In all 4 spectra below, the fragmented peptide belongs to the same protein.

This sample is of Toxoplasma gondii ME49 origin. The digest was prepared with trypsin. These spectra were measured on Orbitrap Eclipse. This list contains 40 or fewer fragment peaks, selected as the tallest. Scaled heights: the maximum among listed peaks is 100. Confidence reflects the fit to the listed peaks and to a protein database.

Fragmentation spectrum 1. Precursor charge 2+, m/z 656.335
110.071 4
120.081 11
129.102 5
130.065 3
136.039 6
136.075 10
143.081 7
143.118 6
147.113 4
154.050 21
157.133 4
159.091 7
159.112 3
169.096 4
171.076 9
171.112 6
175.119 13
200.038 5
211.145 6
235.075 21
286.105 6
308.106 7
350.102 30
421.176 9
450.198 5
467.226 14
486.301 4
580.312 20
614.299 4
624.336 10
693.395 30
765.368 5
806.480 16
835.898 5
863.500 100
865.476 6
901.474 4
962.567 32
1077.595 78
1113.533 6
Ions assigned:
- 175.119: y1
- 467.226: y3
- 580.312: y4
- 693.395: y5
- 806.480: y6
- 863.500: y7
- 962.567: y8
- 1077.595: y9
- 235.075: b2
- 350.102: b3
- 450.198: y3-NH3
- 171.076: b2-CH4SO
- 286.105: b3-CH4SO
- 624.336: prec-CH4SO(2+)
- 143.118: int GL-CO
- 171.112: int GL
- 136.075: imm. Y
Sequence: SM[+15.9949]DVGLLLYER
Est. probability: 99%

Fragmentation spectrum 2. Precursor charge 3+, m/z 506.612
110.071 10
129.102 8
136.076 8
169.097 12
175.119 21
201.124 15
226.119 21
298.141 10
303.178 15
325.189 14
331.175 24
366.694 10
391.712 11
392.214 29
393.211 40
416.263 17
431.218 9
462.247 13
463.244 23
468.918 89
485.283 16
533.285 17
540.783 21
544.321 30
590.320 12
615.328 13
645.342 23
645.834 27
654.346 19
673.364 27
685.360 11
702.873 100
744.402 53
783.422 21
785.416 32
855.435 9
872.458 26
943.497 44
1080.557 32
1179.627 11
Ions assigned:
- 175.119: y1
- 303.178: y2
- 416.263: y3
- 544.321: y4
- 673.364: y5
- 744.402: y6
- 872.458: y7
- 943.497: y8
- 1080.557: y9
- 540.783: y9(2+)
- 1179.627: y10
- 590.320: y10(2+)
- 654.346: y11(2+)
- 702.873: y12(2+)
- 468.918: y12(3+)
- 855.435: y7-NH3
- 463.244: y8-H2O(2+)
- 645.342: y11-H2O(2+)
- 645.834: y11-NH3(2+)
- 226.119: int PQ
- 325.189: int PQV
- 462.247: int PQVH
- 533.285: int PQVHA
- 110.071: imm. H
Sequence: LPQVHAQAEQIQR
Est. probability: 99%

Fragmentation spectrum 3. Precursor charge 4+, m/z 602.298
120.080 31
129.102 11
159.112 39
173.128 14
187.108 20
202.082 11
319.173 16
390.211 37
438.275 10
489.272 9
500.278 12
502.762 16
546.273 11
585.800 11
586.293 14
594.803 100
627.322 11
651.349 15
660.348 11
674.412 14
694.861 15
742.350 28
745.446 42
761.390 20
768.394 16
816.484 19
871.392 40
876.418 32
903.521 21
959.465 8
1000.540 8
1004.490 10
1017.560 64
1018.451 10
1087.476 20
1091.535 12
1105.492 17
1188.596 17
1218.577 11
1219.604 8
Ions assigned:
- 319.173: y3
- 390.211: y4
- 660.348: y7
- 761.390: y8
- 876.418: y9
- 502.762: y10(2+)
- 546.273: y11(2+)
- 1188.596: y12
- 594.803: y12(2+)
- 651.349: y13(2+)
- 694.861: y14(2+)
- 768.394: y15(2+)
- 627.322: b6
- 742.350: b7
- 871.392: b8
- 1018.451: b9
- 1105.492: b10
- 1218.577: b11
- 586.293: y6-NH3
- 585.800: y12-H2O(2+)
- 1087.476: b10-H2O
- 120.080: imm. F
Sequence: GREGLNDEFSLPSKDTGNVASGR
Est. probability: 99%
Likely also present: SVNSAAATLLEK (2+), giving b2 187.108, y6 674.412, y7 745.446, y8 816.484, y9 903.521, y10 1017.560

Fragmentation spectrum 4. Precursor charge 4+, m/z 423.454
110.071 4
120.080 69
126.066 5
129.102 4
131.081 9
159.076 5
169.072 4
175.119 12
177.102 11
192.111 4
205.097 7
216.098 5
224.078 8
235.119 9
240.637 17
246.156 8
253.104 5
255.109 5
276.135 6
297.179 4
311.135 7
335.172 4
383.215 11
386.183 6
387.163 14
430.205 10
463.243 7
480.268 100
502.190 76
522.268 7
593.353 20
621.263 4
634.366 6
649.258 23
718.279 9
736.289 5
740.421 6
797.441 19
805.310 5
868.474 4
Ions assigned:
- 175.119: y1
- 246.156: y2
- 383.215: y3
- 192.111: y3(2+)
- 480.268: y4
- 240.637: y4(2+)
- 593.353: y5
- 297.179: y5(2+)
- 740.421: y6
- 797.441: y7
- 868.474: y8
- 387.163: b3
- 502.190: b4
- 649.258: b5
- 736.289: b6
- 463.243: y4-NH3
- 255.109: b2-NH3
- 718.279: b6-H2O
- 805.310: b7-H2O
- 621.263: a5
- 131.081: int SA-CO
- 159.076: int SA
- 177.102: int GF-CO
- 205.097: int GF
- 216.098: int SAG
- 235.119: int PH
- 276.135: int AGF
- 110.071: imm. H
- 120.080: imm. F
Sequence: DRDDFSSAGFLPHAR
Est. probability: 99%

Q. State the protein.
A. Transmembrane protein (TGME49_222300, S8GU09).

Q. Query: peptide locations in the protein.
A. GREGLNDEFSLPSKDTGNVASGR (466-488), DRDDFSSAGFLPHAR (496-510), SMDVGLLLYER (764-774), LPQVHAQAEQIQR (952-964).

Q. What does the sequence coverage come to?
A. Residues covered: 62; residues in the protein: 1476; coverage: 4%.